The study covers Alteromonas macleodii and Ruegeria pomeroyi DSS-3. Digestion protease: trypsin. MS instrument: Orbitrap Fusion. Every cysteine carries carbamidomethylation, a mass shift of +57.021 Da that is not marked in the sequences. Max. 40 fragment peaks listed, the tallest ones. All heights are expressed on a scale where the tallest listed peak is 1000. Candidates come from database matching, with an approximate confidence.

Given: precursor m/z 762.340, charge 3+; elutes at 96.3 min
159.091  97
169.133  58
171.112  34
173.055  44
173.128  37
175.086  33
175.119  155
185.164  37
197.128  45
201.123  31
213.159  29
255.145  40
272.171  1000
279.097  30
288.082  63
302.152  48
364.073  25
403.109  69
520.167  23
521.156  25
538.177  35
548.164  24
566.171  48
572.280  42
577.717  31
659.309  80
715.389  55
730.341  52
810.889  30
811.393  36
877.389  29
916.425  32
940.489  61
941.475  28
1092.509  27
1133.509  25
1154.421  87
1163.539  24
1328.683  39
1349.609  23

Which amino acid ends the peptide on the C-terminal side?
Residue: arginine (R).

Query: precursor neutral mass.
First m/z − 1.00728, then × 3: 2283.998 Da.

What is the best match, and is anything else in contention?
DGDDYVLNGEKYWASGAGDPR
Assignment confidence: very high, 99%
Close rivals: none

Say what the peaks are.
imm(W) at 159.091 | b2 at 173.055 | y1 at 175.119 | VL-CO internal at 185.164 | VL internal at 213.159 | y2-NH3 at 255.145 | y2 at 272.171 | DY internal at 279.097 | b3 at 288.082 | b4 at 403.109 | a5 at 538.177 | b5-H2O at 548.164 | b5 at 566.171 | y6 at 572.280 | y7 at 659.309 | y8 at 730.341 | y15^2 at 810.889 | y15^2+i at 811.393 | y9 at 916.425

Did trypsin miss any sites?
1, C-terminal to K11.

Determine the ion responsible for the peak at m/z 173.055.
m/z 173.055 represents b2, namely the first 2 residues (DG), charge 1+.

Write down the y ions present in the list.
y1, y2, y6, y7, y8, y9 and y15.

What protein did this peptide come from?
Acyl-CoA dehydrogenase family protein (SPO0879, Q5LV23, Ruegeria pomeroyi), residues 161 to 181.